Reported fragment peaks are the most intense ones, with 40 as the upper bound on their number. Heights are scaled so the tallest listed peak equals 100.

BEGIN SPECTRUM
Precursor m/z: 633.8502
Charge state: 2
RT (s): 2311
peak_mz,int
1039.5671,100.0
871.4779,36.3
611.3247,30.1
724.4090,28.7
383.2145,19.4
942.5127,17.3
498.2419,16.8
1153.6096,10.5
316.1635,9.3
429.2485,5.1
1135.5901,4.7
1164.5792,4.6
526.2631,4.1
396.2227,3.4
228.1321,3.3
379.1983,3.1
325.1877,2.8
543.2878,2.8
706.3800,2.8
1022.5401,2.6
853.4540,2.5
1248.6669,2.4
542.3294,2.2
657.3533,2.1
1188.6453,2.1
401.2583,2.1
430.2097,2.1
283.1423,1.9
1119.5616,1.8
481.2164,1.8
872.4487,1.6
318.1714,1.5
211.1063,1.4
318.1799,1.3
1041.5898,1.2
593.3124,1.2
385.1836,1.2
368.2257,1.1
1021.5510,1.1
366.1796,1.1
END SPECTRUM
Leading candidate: INPAFLLDHAR 99%
Calculated monoisotopic mass: 1265.6881 Da
Precursor mass error: -1.7 ppm
Share of listed intensity explained: 92%
Backbone bonds with an ion: 9 of 10
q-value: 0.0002
From protein: N-succinylarginine dihydrolase 1 (astB1, Q9AAL4)
Taxon: Caulobacter vibrioides
Measured neutral mass: 1265.686 Da
Peptide ends: one end was not made by the enzyme
Residues whose order the peaks leave open: A10-R11
Peak labels: 1039.57 (y9); 871.48 (y7); 611.32 (y5); 724.41 (y6); 383.21 (y3); 942.51 (y8); 498.24 (y4); 1153.61 (y10); 316.16 (internal PAF); 429.25 (internal PAFL); 1135.59 (y10-H2O); 526.26 (b5-NH3); 396.22 (b4); 228.13 (b2); 379.20 (b4-NH3); 325.19 (b3); 543.29 (b5); 1022.54 (y9-NH3); 542.33 (internal PAFLL); 430.21 (internal NPAF); 283.14 (internal NPA); 481.22 (y4-NH3); 211.11 (b2-NH3); 593.31 (y5-H2O); 368.23 (a4); 1021.55 (b9); 366.18 (internal LDH)

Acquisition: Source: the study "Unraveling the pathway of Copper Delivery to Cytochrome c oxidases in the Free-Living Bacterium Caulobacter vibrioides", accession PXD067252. Taxonomy: Caulobacter vibrioides NA1000. Sample details: strain: NA1000; material: whole cells. Peptides were produced with trypsin as the protease. The mass spectrometer used for acquisition was timsTOF Pro.